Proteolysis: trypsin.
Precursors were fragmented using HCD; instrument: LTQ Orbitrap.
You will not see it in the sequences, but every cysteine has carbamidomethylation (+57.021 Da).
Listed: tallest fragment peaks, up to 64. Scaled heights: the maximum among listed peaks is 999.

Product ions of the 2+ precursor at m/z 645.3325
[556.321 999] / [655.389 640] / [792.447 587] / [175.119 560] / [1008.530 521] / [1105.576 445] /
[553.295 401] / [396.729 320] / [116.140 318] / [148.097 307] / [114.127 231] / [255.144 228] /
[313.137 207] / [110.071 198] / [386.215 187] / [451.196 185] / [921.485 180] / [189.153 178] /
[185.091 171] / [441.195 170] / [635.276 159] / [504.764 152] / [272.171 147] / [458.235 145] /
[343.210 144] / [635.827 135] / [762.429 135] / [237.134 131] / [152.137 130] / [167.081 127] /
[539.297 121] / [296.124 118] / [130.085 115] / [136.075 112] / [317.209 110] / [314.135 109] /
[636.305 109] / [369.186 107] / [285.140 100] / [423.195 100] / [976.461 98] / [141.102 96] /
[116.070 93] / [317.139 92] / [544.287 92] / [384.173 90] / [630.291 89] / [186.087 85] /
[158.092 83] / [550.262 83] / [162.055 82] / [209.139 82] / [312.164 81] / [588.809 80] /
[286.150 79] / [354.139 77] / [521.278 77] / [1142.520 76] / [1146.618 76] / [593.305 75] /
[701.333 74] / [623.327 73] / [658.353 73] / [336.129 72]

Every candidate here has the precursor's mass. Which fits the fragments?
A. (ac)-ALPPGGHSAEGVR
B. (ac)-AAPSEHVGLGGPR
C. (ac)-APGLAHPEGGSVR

B.

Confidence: 99%
Peak assignments:
immonium H 110.071
y1-NH3 158.092
b2-H2O 167.081
y1 175.119
b2 185.091
int(HV-CO) 209.139
int(HV) 237.134
y2-NH3 255.144
y2 272.171
int(PSE-H2O) 296.124
y3-NH3 312.164
int(PSE) 314.135
int(SEH-H2O) 336.129
int(SEH) 354.139
y4-NH3 369.186
y4 386.215
y8^2 396.729
int(EHVG) 423.195
int(PSEH) 451.196
y10^2 504.764
y6-NH3 539.297
y11-H2O^2 544.287
int(PSEHV) 550.262
y11^2 553.295
y6 556.321
y12^2 588.809
b6 635.276
y7 655.389
y8 792.447
y9 921.485
y10 1008.530
y11 1105.576